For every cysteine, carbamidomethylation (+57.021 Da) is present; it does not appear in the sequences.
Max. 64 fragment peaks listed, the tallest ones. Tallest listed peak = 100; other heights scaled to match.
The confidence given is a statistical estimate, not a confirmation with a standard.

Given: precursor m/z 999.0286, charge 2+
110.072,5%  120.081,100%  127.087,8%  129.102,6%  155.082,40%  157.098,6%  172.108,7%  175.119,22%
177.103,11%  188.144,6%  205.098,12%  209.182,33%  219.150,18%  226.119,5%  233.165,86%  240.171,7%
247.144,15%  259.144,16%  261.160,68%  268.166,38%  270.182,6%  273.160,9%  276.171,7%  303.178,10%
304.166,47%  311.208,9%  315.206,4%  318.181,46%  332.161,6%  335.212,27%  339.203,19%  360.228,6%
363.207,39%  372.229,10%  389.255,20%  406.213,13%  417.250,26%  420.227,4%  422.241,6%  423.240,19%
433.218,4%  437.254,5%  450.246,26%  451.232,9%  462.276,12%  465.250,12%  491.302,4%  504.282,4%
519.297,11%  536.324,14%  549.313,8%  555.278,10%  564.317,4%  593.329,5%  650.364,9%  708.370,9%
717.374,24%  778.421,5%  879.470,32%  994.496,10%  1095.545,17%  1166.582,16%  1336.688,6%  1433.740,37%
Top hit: LFVGFPGLATDTQTVFQR, confident
Formula: C93H141N23O26; Precursor error: +0.4 ppm; Cleavages seen: 15 of 17; Residues the ladder does not order: L1-F2, G7-L8
Peak labels:
110.072,5%[?]  120.081,100%[Imm-F]  127.087,8%[internal PG-CO]  129.102,6%[internal VG-CO]  155.082,40%[internal PG]  157.098,6%[internal VG]  172.108,7%[?]  175.119,22%[y_1]
177.103,11%[internal GF-CO]  188.144,6%[?]  205.098,12%[internal GF]  209.182,33%[?]  219.150,18%[internal FV-CO]  226.119,5%[?]  233.165,86%[a_2]  240.171,7%[?]
247.144,15%[internal FV]  259.144,16%[?]  261.160,68%[b_2]  268.166,38%[internal PGL]  270.182,6%[?]  273.160,9%[?]  276.171,7%[?]  303.178,10%[y_2]
304.166,47%[internal FVG]  311.208,9%[?]  315.206,4%[?]  318.181,46%[?]  332.161,6%[?]  335.212,27%[?]  339.203,19%[internal PGLA]  360.228,6%[b_3]
363.207,39%[?]  372.229,10%[?]  389.255,20%[a_4]  406.213,13%[?]  417.250,26%[b_4]  420.227,4%[?]  422.241,6%[?]  423.240,19%[?]
433.218,4%[y_3-NH3]  437.254,5%[?]  450.246,26%[y_3]  451.232,9%[internal FVGF]  462.276,12%[?]  465.250,12%[?]  491.302,4%[?]  504.282,4%[?]
519.297,11%[?]  536.324,14%[a_5]  549.313,8%[y_4]  555.278,10%[internal PGLATD]  564.317,4%[b_5]  593.329,5%[?]  650.364,9%[y_5]  708.370,9%[y_13-H2O++]
717.374,24%[y_13++]  778.421,5%[y_6]  879.470,32%[y_7]  994.496,10%[y_8]  1095.545,17%[y_9]  1166.582,16%[y_10]  1336.688,6%[y_12]  1433.740,37%[y_13]

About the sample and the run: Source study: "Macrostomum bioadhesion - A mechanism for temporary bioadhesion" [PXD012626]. This sample is of Macrostomum lignano origin. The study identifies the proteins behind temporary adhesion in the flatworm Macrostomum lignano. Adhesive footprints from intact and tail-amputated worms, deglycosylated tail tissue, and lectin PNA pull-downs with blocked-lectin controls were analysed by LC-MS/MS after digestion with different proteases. The sample: strain: DV1. The protease here was trypsin. How were the spectra acquired? On Q Exactive, using HCD.